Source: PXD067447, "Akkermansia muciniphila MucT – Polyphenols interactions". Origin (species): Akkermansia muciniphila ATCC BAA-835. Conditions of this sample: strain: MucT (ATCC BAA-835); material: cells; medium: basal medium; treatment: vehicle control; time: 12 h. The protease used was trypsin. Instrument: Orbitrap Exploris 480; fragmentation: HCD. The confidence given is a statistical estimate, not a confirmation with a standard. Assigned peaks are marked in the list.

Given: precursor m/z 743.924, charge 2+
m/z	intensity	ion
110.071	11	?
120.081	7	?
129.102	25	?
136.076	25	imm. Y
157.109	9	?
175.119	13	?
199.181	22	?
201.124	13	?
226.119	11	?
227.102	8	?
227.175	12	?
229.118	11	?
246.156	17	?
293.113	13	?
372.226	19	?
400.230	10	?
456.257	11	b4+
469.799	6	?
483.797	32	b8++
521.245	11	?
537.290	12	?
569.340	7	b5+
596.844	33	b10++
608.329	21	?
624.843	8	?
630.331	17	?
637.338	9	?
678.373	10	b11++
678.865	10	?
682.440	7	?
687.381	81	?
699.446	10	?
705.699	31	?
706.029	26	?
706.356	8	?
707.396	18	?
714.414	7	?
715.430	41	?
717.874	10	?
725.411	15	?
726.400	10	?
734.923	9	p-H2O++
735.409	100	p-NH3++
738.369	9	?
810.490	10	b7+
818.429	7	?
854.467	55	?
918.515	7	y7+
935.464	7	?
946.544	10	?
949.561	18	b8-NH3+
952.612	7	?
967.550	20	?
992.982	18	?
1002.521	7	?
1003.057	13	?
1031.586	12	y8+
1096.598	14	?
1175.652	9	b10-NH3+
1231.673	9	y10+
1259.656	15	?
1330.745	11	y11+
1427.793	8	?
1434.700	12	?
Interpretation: RVAELLQRPEYL
Posterior probability: 0.99
Monoisotopic mass: 1485.8304 Da | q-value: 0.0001 | Species: Akkermansia muciniphila | Precursor neutral mass: 1485.833 Da | Residues the ladder does not order: A3-E4, L6-Q7, P9-E10